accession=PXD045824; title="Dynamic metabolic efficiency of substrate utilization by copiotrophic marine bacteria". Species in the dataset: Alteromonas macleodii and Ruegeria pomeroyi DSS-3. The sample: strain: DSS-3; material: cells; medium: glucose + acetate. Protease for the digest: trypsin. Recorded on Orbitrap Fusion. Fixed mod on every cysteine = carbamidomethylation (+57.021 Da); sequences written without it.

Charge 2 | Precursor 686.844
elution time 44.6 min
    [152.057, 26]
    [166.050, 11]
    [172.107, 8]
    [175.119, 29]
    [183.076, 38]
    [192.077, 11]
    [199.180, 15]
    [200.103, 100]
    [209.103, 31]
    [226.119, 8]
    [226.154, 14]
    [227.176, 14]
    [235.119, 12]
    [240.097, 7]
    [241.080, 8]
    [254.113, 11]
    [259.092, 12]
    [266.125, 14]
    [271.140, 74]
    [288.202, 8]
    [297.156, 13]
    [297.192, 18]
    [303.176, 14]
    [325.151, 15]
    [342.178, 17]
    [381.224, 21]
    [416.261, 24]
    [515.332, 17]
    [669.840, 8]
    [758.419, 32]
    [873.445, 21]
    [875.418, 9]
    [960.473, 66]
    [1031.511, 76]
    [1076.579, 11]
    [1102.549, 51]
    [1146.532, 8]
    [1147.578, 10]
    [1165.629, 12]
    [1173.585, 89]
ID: AQAAASDNEVLQR - 0.99
Mods: none
Monoisotopic mass: 1371.6743 Da
Matched intensity: 69%
Protein's organism: Ruegeria pomeroyi
Precursor neutral mass: 1371.673 Da
Identified fragments: a2 = 172.107; y1 = 175.119; b2-NH3 = 183.076; b2 = 200.103; b3-NH3 = 254.113; b3 = 271.140; y2 = 303.176; b4-NH3 = 325.151; b4 = 342.178; y3 = 416.261; y4 = 515.332; y6 = 758.419; y7 = 873.445; y8 = 960.473; y9 = 1031.511; y10 = 1102.549; y11 = 1173.585